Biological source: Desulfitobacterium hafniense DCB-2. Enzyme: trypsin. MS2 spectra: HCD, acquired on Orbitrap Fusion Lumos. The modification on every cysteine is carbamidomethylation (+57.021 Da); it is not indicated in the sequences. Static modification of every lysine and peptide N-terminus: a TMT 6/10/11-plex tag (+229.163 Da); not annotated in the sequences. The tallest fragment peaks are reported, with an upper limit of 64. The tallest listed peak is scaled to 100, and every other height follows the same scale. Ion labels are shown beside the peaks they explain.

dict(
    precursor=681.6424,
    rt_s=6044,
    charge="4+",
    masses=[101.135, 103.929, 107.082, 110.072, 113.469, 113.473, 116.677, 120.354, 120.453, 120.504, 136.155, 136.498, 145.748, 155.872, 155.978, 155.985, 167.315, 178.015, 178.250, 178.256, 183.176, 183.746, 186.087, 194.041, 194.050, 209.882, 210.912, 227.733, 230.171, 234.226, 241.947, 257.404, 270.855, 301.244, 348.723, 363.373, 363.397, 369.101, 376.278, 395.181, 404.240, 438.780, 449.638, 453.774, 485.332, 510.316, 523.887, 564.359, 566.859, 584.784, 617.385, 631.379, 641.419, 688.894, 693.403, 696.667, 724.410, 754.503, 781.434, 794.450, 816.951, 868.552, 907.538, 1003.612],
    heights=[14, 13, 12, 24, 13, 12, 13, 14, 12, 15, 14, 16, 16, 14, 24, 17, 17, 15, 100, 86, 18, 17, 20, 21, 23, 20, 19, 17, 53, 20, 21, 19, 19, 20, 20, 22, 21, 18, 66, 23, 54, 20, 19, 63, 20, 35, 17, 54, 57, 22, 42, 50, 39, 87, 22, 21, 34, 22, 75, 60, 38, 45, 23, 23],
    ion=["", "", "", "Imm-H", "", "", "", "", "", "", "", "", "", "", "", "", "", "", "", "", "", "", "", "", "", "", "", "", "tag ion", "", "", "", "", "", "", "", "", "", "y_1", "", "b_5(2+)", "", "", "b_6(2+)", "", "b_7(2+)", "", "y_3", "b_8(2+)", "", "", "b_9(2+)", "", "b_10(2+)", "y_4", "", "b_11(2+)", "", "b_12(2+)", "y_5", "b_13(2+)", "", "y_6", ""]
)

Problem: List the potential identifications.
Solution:
1. LQAHQVLLEN[+0.9840]ANAALLTETSK (0.98)

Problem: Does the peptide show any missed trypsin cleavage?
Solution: None present.

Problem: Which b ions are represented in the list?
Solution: b5, b6, b7, b8, b9, b10, b11, b12 and b13.

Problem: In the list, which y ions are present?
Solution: y1, y3, y4, y5 and y6.

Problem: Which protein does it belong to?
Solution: Ferredoxin (Dhaf_2795, B8FXA0), residues 95 to 115.